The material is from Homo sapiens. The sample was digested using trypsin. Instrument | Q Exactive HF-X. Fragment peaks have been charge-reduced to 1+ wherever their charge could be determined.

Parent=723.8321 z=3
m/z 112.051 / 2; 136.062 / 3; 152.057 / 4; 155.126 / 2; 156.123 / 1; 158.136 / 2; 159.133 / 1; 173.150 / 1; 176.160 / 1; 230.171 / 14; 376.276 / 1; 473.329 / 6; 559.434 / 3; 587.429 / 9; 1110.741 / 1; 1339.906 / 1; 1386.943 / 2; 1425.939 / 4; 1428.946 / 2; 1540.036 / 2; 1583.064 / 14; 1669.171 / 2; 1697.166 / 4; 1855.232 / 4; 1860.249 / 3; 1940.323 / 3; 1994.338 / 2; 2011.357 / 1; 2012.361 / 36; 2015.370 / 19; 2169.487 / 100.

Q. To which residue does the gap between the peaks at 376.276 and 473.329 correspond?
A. The spacing comes out at 97.053. That corresponds to proline (P), residue mass 97.053.

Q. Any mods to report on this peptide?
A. Yes. Reportable: a TMT 6/10/11-plex tag on the N-terminus, a TMT 6/10/11-plex tag on K1, a TMT 6/10/11-plex tag on K7, a TMT 6/10/11-plex tag on K8 and a TMT 6/10/11-plex tag on K10.

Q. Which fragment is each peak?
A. {"376.276": "y1+", "473.329": "y2+", "1386.943": "y7+", "1583.064": "y9+", "587.429": "b1+", "1339.906": "b7+", "1697.166": "b8+", "559.434": "a1+", "1669.171": "a8+", "2169.487": "precursor+", "230.171": "whole tag"}

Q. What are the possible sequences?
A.
1. [+229.1629]-K[+229.1629]PVGAAK[+229.1629]K[+229.1629]PK[+229.1629] (firm)